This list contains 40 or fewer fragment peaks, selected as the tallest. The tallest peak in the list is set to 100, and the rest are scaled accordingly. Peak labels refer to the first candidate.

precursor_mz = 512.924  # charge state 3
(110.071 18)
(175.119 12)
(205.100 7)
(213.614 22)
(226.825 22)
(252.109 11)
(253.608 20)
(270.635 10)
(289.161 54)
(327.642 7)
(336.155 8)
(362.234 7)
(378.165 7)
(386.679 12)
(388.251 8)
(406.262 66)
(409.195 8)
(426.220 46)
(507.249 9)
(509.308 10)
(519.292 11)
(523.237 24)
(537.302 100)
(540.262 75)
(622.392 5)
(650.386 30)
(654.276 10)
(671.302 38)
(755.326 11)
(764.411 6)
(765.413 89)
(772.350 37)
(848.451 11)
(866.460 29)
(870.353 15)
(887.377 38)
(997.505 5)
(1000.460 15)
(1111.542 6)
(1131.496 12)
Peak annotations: 537.30 [b2], 765.41 [b4], 540.26 [y5], 406.26 [b1], 289.16 [y3], 426.22 [y4], 671.30 [y6], 887.38 [y8], 772.35 [y7], 650.39 [b3], 866.46 [b5], 523.24 [y5-NH3], 213.61 [y4++], 110.07 [H immonium], 1000.46 [y9], 870.35 [y8-NH3], 1131.50 [y10], 386.68 [y7++], 175.12 [y1], 519.29 [b2-H2O], 252.11 [internal NH], 755.33 [y7-NH3], 848.45 [b5-H2O], 654.28 [y6-NH3], 509.31 [a2], 270.64 [y5++], 507.25 [precursor-NH3+++], 409.20 [y4-NH3], 336.16 [y6++], 378.17 [y7-NH3++], 327.64 [y6-NH3++], 205.10 [y4-NH3++], 1111.54 [b7], 997.51 [b6], 622.39 [a3]
Call: (tmtpro)-TMLDTMNHGGR (high, 99%)
Mods: a TMTpro tag on the N-terminus; Elemental formula: C56[13C]7H106N18[15N]2O20S2; Intensity explained: 93%; Backbone bonds with an ion: 9 of 10; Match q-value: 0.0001; Measured neutral mass: 1535.750 Da; Residues whose order the peaks leave open: none

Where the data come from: Digestion was done with trypsin. The data come from Orbitrap Fusion Lumos.